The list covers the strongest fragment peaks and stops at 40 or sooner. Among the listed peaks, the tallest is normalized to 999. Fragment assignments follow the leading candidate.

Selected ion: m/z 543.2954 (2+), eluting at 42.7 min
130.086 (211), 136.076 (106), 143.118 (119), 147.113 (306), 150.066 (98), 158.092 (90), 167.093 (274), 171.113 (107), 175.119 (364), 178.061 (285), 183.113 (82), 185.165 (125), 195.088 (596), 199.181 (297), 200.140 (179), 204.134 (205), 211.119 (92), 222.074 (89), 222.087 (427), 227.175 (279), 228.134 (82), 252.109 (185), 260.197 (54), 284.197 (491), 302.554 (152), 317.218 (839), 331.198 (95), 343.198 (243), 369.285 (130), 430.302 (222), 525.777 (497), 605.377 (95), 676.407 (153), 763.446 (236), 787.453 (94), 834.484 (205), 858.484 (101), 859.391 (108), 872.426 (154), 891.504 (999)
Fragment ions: y1-NH3 158.092, a2 167.093, y1 175.119, b2 195.088, b3 252.109, internal ASAI 343.198, y5 605.377, y6 676.407, y7 763.446, y8 834.484, y9 891.504
Peptide candidates:
  GHGASAIFVAR (99%)
Modified residues: none; Formula: C48H76N16O13; Calculated monoisotopic mass: 1084.5778 Da; Share of listed intensity explained: 36%; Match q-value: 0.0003; Protein: Coatomer subunit alpha-2 (KK1_023071, A0A151T0S4); Location: 412-422; Species: Cajanus cajan; Order not fixed by the main ion series: G1-H2, I7-A10

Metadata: The biological material was derived from Cajanus cajan. Sample details: material: leaf. Protease for the digest: trypsin. Which instrument? Q Exactive HF.